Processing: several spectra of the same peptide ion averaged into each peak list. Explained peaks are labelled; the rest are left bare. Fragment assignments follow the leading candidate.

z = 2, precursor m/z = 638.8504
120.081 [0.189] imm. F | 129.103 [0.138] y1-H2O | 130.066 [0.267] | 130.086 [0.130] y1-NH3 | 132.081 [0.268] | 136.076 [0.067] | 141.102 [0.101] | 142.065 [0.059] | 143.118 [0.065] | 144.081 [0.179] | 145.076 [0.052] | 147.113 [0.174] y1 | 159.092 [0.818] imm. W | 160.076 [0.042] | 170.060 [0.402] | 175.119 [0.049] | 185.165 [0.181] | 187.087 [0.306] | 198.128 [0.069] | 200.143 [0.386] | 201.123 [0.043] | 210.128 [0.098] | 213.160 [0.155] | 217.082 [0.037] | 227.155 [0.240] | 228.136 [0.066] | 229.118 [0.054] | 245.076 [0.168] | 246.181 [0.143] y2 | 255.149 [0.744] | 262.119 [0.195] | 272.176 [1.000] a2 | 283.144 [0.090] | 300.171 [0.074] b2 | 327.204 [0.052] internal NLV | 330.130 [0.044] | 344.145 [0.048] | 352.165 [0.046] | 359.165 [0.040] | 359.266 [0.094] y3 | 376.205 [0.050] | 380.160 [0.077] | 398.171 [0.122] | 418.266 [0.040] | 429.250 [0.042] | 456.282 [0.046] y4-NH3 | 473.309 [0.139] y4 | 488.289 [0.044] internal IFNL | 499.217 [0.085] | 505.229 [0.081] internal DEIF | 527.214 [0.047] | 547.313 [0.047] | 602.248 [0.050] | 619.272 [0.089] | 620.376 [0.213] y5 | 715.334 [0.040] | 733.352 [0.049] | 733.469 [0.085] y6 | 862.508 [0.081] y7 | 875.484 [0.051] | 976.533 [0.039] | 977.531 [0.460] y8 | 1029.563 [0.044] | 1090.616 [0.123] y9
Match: WIDEIFNLVK, probability 99%
Matched intensity: 43%

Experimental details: The biological source of the sample is Escherichia coli. The technique used to fragment the peptides was HCD.